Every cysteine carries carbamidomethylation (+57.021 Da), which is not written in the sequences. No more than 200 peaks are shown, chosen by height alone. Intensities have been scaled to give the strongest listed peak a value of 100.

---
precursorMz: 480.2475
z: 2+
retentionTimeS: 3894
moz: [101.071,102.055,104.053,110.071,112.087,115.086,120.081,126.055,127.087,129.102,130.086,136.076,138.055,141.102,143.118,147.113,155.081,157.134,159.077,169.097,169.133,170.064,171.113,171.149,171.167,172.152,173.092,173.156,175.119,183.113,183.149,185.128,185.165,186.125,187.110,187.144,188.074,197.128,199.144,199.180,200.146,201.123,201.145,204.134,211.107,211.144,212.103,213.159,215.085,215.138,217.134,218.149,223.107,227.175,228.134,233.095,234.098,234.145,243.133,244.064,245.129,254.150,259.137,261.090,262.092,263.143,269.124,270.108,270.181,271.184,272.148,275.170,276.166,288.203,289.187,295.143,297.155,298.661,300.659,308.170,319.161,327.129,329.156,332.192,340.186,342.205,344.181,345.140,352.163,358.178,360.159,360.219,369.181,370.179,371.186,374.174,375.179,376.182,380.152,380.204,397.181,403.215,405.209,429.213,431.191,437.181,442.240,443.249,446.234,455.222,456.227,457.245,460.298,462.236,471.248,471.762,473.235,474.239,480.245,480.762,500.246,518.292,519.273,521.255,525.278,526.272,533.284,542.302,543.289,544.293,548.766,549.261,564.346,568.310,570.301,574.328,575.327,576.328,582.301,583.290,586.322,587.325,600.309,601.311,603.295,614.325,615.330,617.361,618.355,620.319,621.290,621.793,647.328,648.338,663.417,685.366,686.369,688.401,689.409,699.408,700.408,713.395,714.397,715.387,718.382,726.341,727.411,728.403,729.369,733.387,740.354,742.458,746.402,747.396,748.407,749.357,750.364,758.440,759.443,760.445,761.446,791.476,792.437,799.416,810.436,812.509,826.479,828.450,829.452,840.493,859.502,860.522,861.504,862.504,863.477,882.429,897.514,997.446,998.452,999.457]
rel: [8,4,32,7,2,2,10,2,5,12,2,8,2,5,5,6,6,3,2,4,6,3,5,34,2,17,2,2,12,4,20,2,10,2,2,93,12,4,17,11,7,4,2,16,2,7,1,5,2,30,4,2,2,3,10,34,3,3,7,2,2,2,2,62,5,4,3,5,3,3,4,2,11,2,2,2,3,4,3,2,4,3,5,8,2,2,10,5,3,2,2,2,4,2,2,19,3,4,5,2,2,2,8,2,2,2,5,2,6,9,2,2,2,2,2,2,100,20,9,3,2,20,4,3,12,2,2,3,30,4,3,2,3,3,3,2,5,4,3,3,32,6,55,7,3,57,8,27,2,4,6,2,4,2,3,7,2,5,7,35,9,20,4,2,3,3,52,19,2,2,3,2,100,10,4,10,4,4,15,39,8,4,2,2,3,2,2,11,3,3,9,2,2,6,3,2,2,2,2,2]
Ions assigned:
473.235	y5+
261.090	b2+
699.408	y7+
233.095	a2+
104.053	imm(M)
586.322	y6+
474.239	y5+ 13C
374.174	b3+
204.134	y2+
129.102	y1-H2O+
828.450	y8+
455.222	y5-H2O+
480.245	precursor++
700.408	y7+ 13C
147.113	y1+
587.325	y6+ 13C
270.108	PGD internal
262.092	b2+ 13C
319.161	y3+
376.182	y4+
102.055	imm(E)
234.098	a2+ 13C
568.310	y6-H2O+
327.129	PGDG internal
375.179	b3+ 13C
829.452	y8+ 13C
810.436	y8-H2O+
456.227	y5-H2O+ 13C
187.110	y2-NH3+
130.086	y1-NH3+
186.125	y2-H2O+
Suggested sequence: MEIIPGDGK, 99%
Elemental formula: C41H70N10O14S
Explained intensity: 27%
Neutral mass: 958.480 Da
Probably co-isolated: RGDITALIGPNGAGK (3+), giving y3+ 275.170, b3+ 329.156, y4+ 332.192, b4+ 442.240, y5+ 446.234, b5+ 543.289, y7+ 600.309, b6+ 614.325, y8+ 713.395, b7+ 727.411, y9+ 826.479, b8+ 840.493, b9+ 897.514

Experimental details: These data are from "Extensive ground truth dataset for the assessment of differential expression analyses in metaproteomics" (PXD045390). Proteins were proteolysed with trypsin. Measured on Orbitrap Exploris 480 (HCD).